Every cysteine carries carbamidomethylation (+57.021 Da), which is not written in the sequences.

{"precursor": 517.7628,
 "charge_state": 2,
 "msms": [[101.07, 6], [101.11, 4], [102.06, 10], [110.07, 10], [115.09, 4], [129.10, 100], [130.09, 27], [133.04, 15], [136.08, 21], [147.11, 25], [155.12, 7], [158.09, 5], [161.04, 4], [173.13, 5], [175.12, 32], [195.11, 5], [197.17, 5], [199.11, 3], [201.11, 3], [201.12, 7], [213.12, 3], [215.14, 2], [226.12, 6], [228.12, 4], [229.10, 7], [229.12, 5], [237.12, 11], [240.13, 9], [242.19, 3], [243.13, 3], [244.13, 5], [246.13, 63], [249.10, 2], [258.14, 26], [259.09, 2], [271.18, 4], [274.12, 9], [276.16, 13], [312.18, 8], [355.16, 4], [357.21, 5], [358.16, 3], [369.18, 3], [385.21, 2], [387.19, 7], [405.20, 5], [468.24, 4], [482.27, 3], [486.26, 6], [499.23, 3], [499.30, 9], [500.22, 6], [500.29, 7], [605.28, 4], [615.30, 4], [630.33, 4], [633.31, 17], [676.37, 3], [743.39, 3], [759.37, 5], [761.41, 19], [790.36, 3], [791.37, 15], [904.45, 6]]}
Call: CLKDLEEK [99%]
PTMs: only the fixed ones; Molecular formula: C43H75N11O16S; Precursor error: -0.3 ppm; Bond coverage: 5 of 7; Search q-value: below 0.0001; From protein: Small ribosomal subunit protein eS25 (rps-25, Q7SC06); Residues: 67-74; Taxon: Neurospora crassa; Observed mass: 1033.511 Da; Order not fixed by the main ion series: C1-L2, D4-L5
Fragment matches: 101.11 immonium K | 102.06 immonium E | 129.10 y1-H2O+ | 130.09 y1-NH3+ | 133.04 a1+ | 147.11 y1+ | 246.13 a2+ | 258.14 y2-H2O+ | 274.12 b2+ | 276.16 y2+ | 357.21 int. LKD | 358.16 int. DLE | 387.19 y3-H2O+ | 405.20 y3+ | 486.26 int. KDLE | 499.23 b4-H2O+ | 500.22 b4-NH3+ | 615.30 y5-H2O+ | 630.33 b5+ | 633.31 y5+ | 759.37 b6+ | 761.41 y6+

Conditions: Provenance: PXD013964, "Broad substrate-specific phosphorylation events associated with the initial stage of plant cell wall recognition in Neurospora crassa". Taxonomy: Neurospora crassa. Conditions of this sample: strain: FGSC 2489; genotype: wild type; medium: Vogel's salts, pre-grown on 2% sucrose; treatment: cellobiose; dose: 0.5%; time: 2 minute. The digestion used trypsin. What were the spectra measured on? Q Exactive.